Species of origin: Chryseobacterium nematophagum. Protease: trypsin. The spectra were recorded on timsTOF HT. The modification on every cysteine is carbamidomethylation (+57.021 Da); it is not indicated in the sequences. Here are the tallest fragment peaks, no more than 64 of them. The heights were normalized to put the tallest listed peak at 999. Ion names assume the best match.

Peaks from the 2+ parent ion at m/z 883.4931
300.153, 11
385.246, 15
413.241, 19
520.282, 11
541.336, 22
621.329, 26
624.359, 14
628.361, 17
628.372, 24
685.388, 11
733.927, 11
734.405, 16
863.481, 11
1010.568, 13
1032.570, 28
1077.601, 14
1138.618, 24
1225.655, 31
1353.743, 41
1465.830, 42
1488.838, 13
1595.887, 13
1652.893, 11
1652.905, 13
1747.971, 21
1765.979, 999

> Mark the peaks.
520.282 -> y4, 621.329 -> y5 +T, 734.405 -> y6 +L, 1010.568 -> y8 +YL, 1138.618 -> y10 +GA, 1225.655 -> y11 +S, 1353.743 -> y12 +K, 733.927 -> y13^2+ +L, 1595.887 -> y14 +E, 1652.893 -> y15 +G, 300.153 -> b3 +LGE, 413.241 -> b4 +L, 541.336 -> b5 +K, 628.361 -> b6 +S, 685.388 -> b7 +G, 1032.570 -> b10 +AYL, 1488.838 -> b14, 385.246 -> a4, 1765.979 -> prec

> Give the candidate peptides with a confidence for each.
LGELKSGAYLLTLEMK
Assignment confidence: very high